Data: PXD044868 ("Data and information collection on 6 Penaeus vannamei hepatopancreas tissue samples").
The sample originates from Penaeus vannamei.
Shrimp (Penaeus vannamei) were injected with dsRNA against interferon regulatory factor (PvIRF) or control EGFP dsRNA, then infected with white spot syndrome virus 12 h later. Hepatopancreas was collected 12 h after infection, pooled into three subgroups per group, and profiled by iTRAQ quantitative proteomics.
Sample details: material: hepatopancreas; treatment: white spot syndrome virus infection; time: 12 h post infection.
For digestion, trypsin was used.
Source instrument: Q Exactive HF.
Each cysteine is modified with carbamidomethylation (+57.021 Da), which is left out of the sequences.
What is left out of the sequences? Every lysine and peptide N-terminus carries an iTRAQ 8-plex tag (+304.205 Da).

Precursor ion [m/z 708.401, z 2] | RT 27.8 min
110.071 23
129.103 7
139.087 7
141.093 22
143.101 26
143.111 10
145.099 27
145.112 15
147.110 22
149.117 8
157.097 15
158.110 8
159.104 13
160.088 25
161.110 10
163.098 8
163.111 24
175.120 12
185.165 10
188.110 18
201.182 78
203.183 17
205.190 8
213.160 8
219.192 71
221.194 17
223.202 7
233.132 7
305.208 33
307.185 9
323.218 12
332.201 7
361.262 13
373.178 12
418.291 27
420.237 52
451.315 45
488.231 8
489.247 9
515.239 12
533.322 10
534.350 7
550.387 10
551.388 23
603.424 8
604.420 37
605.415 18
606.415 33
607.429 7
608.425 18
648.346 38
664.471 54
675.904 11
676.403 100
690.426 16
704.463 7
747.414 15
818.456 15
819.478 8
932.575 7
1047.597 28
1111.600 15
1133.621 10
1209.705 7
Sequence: DIDVAM[+15.9949]K [high, 90%]
PTMs: oxidation on M6; Molecular formula: C47[13C]14H106N14[15N]2O19S; Calculated monoisotopic mass: 1414.7951 Da; Intensity explained: 25%; Bond coverage: 6 of 6; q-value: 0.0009; Protein: Hydroxyacyl-coenzyme A dehydrogenase, mitochondrial (C7M84_008570, A0A3R7QAN5); Taxon: Penaeus vannamei; Neutral mass: 1414.787 Da; Order not shown by the fragments: none
Peak assignments: precursor-CH4SO 2+ 676.403 | b1 420.237 | y1 451.315 | b3 648.346 | tag ion 305.208 | b5 818.456 | b4 747.414 | b2 533.322 | y5-CH4SO 819.478 | y2-CH4SO 534.350